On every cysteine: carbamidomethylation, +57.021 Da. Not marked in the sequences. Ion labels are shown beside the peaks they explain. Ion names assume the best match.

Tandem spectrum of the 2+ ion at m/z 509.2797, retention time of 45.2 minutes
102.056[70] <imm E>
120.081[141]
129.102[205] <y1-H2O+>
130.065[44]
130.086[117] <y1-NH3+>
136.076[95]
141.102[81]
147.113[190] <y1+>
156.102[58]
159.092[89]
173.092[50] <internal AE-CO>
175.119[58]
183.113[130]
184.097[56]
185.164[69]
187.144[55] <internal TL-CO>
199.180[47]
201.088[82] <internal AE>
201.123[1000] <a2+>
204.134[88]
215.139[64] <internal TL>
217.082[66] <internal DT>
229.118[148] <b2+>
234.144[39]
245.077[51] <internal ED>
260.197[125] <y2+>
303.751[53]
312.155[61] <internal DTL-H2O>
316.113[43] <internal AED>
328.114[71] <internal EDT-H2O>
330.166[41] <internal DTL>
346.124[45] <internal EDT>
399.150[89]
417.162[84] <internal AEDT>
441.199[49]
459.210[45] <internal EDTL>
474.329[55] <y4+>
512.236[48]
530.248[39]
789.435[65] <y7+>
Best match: DLAEDTLIK
Estimated confidence: 90%
Modifications: none | Molecular formula: C44H76N10O17 | From protein: cGMP-dependent protein kinase, isozyme 2 forms cD4/T1/T3A/T3B (for, Q03043) | Taxon: Drosophila melanogaster | Measured neutral mass: 1016.545 Da

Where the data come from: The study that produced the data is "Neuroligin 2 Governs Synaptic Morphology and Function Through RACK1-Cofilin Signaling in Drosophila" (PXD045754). Sample: Drosophila melanogaster. Conditions of this sample: extract: affinity pull-down. Cleaved with trypsin. The instrument in this experiment was Q Exactive; ions were fragmented by HCD.